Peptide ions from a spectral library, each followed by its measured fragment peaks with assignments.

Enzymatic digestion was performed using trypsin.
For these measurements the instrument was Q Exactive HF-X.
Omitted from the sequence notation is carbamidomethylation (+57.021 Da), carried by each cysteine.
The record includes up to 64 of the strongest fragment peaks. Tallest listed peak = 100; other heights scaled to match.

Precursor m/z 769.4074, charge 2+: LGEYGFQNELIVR
[
101.0710/4 Imm-Q
102.0550/16 Imm-E
110.0720/5
120.0810/24 Imm-F
129.1020/3
136.0760/28 Imm-Y
143.1180/6 a(2)
171.1130/35 b(2)
175.1190/25 y(1)
177.1020/3 internal GF-CO
187.0710/12 internal GE
205.0970/2 internal GF
221.0920/5 internal YG
247.1070/5
257.1610/2 y(2)-NH3
265.1180/8 internal EY-CO
272.1600/6 a(3)
274.1870/20 y(2)
275.1030/4 internal EY-H2O
276.1340/4 internal FQ
289.1540/2
293.1130/6 internal EY
300.1550/41 b(3)
304.1300/2
332.1240/3 internal GEY-H2O
350.1340/10 internal GEY
357.1770/4 internal NEL
368.1610/4 internal YGF
387.2710/17 y(3)
402.2020/3
407.1550/5 internal GEYG
417.2120/3
418.1940/2
427.2490/2 y(7)-H2O²⁺
435.2230/7 a(4)
451.1980/2
463.2200/3 b(4)
479.1910/2
492.2430/2 a(5)
496.2190/2 internal YGFQ
500.3550/17 y(4)
520.2390/2 b(5)
554.2250/2
582.3360/5
619.8280/4 y(10)²⁺
629.3970/9 y(5)
639.3150/2
725.8640/3
726.4230/2
733.3890/5
743.4410/36 y(6)
752.3580/3
755.3860/4
760.3790/9
760.8710/12
853.4900/6 y(7)-H2O
854.4760/11 y(7)-NH3
871.4990/43 y(7)
1018.5680/32 y(8)
1058.5649/5 y(9)-NH3
1075.5890/100 y(9)
1238.6530/30 y(10)
1367.6960/3 y(11)
1424.7159/9 y(12)
]
Probability correct: 0.99